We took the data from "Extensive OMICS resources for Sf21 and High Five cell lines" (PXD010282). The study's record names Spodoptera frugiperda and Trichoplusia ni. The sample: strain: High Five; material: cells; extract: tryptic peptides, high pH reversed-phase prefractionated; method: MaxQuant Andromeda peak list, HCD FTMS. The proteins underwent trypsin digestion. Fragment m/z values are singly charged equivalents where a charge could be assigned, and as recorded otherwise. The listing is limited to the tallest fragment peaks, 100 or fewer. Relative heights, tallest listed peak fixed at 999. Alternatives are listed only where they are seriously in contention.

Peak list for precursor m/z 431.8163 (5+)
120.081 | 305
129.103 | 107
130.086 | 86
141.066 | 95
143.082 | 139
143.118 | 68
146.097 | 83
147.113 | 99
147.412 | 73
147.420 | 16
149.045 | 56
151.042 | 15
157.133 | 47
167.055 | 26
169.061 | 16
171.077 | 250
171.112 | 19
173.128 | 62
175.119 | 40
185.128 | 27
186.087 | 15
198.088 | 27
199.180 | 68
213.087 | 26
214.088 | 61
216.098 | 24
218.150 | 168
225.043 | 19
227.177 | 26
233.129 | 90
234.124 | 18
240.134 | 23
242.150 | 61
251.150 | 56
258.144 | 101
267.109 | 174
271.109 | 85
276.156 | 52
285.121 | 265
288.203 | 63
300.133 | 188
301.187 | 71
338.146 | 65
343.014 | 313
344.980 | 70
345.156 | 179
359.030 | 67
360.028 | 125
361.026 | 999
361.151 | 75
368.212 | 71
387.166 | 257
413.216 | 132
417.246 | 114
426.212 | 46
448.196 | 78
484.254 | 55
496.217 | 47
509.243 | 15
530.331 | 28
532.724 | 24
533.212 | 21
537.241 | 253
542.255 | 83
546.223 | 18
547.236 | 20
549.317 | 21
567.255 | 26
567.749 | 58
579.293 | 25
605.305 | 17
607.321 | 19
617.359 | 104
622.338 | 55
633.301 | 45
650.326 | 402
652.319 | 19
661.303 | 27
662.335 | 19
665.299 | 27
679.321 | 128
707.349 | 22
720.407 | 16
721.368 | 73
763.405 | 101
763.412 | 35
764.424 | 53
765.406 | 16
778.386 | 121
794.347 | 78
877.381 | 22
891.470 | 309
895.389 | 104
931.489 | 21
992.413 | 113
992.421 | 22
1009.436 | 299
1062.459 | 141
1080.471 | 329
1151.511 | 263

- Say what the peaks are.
  - y1, 147.11
- y2, 276.16
- y3, 413.22
- y4, 542.26
- y5, 679.32
- y6, 794.35
- y7, 895.39
- y7(2+), 448.20
- y8, 1009.44
- y9, 1080.47
- y10, 1151.51
- y12(2+), 661.30
- b3, 338.15
- b5, 537.24
- b6, 650.33
- b7, 763.41
- b9, 891.47
- y1-H2O, 129.10
- y1-NH3, 130.09
- y2-H2O, 258.14
- y7-H2O, 877.38
- y8-NH3, 992.41
- y8-H2O(2+), 496.22
- y9-H2O, 1062.46
- y10-H2O(2+), 567.26
- y10-NH3(2+), 567.75
- b6-NH3, 633.30
- internal LAG, 242.15
- internal HEHE, 533.21

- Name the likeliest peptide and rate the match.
  1. AEHAQLLAGLAANTDHEHEK (prob. 99%)